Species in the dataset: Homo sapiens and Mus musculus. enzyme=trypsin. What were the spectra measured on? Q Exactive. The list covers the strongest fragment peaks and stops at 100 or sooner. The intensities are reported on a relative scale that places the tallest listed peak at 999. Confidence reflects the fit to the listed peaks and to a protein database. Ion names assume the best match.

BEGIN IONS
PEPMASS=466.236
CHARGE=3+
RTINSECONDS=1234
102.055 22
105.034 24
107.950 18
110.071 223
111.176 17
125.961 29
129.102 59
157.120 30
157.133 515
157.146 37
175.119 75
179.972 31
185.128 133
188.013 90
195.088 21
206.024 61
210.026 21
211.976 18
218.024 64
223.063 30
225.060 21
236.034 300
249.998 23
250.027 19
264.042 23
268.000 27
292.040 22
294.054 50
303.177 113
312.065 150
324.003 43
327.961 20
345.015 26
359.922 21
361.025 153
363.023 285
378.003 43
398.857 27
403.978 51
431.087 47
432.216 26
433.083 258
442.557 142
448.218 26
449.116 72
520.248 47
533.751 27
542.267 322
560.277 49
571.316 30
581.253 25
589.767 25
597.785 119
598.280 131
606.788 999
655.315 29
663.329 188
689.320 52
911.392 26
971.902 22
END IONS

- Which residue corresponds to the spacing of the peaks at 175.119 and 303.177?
  The peaks are 128.058 apart, matching glutamine (Q) with residue mass 128.059.

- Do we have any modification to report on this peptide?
  Negative.

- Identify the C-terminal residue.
  R (arginine).

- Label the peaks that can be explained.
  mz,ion
175.12,y1
303.18,y2
432.22,y3
560.28,y4
689.32,y5
542.27,y8++
606.79,y9++
663.33,y10++
442.56,y10+++
185.13,b2
571.32,b5
533.75,y8-NH3++
597.79,y9-H2O++
598.28,y9-NH3++
157.13,a2
102.06,Imm-E
110.07,Imm-H

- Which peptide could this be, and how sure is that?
  ALETRHEQEQR - 99%